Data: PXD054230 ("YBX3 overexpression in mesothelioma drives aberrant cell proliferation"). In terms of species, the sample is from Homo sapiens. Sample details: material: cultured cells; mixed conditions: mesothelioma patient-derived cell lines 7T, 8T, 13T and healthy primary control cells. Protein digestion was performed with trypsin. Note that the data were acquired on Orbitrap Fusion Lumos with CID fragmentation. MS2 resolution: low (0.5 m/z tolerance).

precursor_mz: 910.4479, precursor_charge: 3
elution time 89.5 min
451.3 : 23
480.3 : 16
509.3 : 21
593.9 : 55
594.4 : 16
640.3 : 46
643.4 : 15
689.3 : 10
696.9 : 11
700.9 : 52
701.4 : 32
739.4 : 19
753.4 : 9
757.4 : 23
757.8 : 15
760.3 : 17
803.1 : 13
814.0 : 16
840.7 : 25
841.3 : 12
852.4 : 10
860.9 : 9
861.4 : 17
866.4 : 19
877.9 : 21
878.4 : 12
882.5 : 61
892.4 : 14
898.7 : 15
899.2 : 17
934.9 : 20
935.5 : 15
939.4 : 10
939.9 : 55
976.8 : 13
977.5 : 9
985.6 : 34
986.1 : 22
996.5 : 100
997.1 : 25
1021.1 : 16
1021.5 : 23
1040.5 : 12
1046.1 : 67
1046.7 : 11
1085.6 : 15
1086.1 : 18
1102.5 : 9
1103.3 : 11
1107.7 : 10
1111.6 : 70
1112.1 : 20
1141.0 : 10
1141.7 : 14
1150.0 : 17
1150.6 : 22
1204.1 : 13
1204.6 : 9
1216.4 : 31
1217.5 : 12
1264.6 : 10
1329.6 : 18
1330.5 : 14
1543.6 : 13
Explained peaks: y(1) (451.3) | y(5)(2+) (480.3) | y(7)(2+) (593.9) | y(8)(2+) (643.4) | y(9)(2+) (700.9) | y(10)(2+) (757.4) | y(11)(2+) (814.0) | y(12)(2+) (877.9) | y(13)(2+) (934.9) | y(14)(2+) (985.6) | y(15)(2+) (1021.5) | y(16)(2+) (1085.6) | y(17)(2+) (1150.6) | y(19)(2+) (1264.6) | b(5) (689.3) | b(6) (760.3) | b(7) (861.4) | b(9) (1103.3) | b(10) (1216.4) | b(11) (1329.6) | b(13) (1543.6) | b(10) M+1 (1217.5) | b(11) M+1 (1330.5)
Leading candidate: [Acetyl]-C[Carbamidomethyl]DIEEATNQLLDVNLHENQK[TMTpro], 99%
Mods: acetylation on the N-terminus, carbamidomethylation on C1 and a TMTpro tag on K20
Molecular formula: C108[13C]7H186N30[15N]2O42S
Calculated mass: 2728.3299 Da
Bonds covered: 14 of 19
Protein's organism: Homo sapiens
Order not fixed by the main ion series: D2-I3, N14-L15, H16-Q19